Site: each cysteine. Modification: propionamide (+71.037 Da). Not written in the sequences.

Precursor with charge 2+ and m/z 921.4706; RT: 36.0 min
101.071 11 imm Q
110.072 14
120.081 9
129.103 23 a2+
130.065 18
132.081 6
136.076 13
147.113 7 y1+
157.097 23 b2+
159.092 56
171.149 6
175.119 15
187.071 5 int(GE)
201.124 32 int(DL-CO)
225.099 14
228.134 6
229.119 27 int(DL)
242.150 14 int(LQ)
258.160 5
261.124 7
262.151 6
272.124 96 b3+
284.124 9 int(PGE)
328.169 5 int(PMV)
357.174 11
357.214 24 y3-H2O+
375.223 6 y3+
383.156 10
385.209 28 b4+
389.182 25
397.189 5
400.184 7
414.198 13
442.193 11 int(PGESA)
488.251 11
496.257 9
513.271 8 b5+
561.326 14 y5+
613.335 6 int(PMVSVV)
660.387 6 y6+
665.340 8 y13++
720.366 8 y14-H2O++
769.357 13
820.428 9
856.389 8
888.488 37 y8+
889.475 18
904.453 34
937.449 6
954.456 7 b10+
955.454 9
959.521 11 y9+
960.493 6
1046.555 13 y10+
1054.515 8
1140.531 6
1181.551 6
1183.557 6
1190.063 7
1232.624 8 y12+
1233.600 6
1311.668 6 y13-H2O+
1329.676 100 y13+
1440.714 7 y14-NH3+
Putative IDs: {"GVDLQPGESAPMVSVVEK": "secure, 99%"}
Modifications: none; Error: +1.4 ppm; Bond coverage: 12 of 17; Observed mass: 1840.927 Da; Residues the ladder does not order: G1-V2, G7-E8, P11-M12, S14-V15, V16-E17

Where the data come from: The enzyme used for digestion was trypsin. The experiment used Q Exactive as its mass spectrometer.